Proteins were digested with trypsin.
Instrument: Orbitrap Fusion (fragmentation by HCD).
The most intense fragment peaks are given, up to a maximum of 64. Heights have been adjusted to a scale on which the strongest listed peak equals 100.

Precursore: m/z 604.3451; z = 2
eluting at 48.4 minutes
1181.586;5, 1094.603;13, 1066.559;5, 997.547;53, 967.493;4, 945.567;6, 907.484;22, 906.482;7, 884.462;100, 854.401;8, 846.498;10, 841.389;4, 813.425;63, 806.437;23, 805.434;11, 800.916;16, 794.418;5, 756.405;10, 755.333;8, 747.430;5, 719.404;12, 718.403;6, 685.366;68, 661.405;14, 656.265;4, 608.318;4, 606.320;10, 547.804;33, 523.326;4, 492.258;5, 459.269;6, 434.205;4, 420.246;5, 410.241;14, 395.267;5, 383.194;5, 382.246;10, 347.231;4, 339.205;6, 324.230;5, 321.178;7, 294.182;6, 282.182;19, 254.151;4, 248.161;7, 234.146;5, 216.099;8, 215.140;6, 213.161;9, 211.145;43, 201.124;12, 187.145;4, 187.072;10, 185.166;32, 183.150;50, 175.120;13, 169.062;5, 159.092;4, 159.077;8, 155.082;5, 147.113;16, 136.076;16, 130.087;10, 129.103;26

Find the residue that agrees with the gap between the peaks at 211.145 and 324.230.
Peak-to-peak difference 113.085; matches leucine or isoleucine (L/I), residue mass 113.084.

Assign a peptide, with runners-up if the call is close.
IPLAGAPEIGNR [secure]

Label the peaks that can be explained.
{"175.120": "y1", "183.150": "a2", "211.145": "b2", "282.182": "internal PLA", "324.230": "b3", "339.205": "internal PLAG", "395.267": "b4", "410.241": "internal PLAGA", "459.269": "y4", "523.326": "b6", "547.804": "y11++", "685.366": "y6", "756.405": "y7", "813.425": "y8", "884.462": "y9", "997.547": "y10", "1094.603": "y11"}